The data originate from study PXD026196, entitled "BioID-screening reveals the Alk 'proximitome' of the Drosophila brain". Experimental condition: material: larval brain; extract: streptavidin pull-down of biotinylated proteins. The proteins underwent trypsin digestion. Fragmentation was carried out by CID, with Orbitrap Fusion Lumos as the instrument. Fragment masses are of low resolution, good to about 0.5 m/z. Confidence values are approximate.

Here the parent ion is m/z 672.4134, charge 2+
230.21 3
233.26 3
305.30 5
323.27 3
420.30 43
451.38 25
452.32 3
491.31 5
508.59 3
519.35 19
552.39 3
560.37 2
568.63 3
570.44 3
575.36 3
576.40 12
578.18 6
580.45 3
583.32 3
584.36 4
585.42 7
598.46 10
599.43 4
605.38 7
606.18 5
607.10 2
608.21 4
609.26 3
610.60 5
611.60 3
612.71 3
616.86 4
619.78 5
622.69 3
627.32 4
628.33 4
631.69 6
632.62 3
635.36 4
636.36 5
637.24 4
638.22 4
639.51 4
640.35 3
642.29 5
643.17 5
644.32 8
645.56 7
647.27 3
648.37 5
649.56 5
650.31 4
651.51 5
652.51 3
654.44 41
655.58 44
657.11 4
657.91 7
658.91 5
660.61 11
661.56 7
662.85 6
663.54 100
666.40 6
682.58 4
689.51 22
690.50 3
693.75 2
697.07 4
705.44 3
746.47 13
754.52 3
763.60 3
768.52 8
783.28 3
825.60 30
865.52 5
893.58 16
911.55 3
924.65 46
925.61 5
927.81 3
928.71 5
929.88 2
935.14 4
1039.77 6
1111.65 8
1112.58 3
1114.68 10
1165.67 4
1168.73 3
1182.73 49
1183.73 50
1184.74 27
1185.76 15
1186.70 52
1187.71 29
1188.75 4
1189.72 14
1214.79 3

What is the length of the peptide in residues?
Length: 7 residues.

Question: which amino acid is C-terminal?
Lysine (K).

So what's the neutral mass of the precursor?
M = (m/z − 1.00728) × 2 = 1342.812 Da.

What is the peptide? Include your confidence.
{"[+304.2071]-DVGLGFK[+304.2071]": 0.98}

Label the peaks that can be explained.
451.38 is y1 +K[+304.2071], 598.46 is y2 +F, 655.58 is y3 +G, 768.52 is y4 +L, 825.60 is y5 +G, 924.65 is y6 +V, 420.30 is b1 +[+304.2071]-D, 519.35 is b2 +V, 576.40 is b3 +G, 689.51 is b4 +L, 746.47 is b5 +G, 893.58 is b6 +F, 580.45 is y2-H2O, 491.31 is a2, 663.54 is precursor-H2O^2, 452.32 is y1+i, 599.43 is y2+i, 690.50 is b4+i, 925.61 is y6+i

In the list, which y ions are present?
y1, y2, y3, y4, y5 and y6.

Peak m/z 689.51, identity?
At m/z 689.51: b4, corresponding to the first 4 residues (DVGL), charge 1+.

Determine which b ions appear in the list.
b1, b2, b3, b4, b5 and b6.

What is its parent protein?
Small ribosomal subunit protein uS17 (RpS11, Q0E9B6), residues 36 to 42.